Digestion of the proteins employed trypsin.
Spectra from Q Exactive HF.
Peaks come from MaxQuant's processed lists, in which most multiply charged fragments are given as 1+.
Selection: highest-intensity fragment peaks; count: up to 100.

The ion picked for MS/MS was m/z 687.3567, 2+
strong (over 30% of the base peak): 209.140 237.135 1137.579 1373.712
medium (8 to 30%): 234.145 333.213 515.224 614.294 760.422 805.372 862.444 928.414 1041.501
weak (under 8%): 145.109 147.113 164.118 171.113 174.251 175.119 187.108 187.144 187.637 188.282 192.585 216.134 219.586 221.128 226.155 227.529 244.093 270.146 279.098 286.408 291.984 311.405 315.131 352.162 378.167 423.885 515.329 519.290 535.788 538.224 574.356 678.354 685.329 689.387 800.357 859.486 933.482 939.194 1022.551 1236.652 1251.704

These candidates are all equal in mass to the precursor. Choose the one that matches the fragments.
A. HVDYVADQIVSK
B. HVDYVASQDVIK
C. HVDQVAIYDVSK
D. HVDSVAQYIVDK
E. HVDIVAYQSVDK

A.

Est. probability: 99%
Peaks accounted for: 147.113: y1 | 171.113: internal-VA | 187.108: internal-VS | 209.140: a2 | 216.134: y2-H2O | 234.145: y2 | 237.135: b2 | 244.093: internal-DQ | 279.098: internal-DY | 315.131: internal-ADQ | 333.213: y3 | 352.162: b3 | 378.167: internal-VDY | 515.224: b4 | 574.356: y5 | 614.294: b5 | 678.354: p-H2O(2+) | 685.329: b6 | 689.387: y6 | 760.422: y7 | 800.357: b7 | 859.486: y8 | 928.414: b8 | 1022.551: y9 | 1041.501: b9 | 1137.579: y10 | 1236.652: y11 | 1373.712: p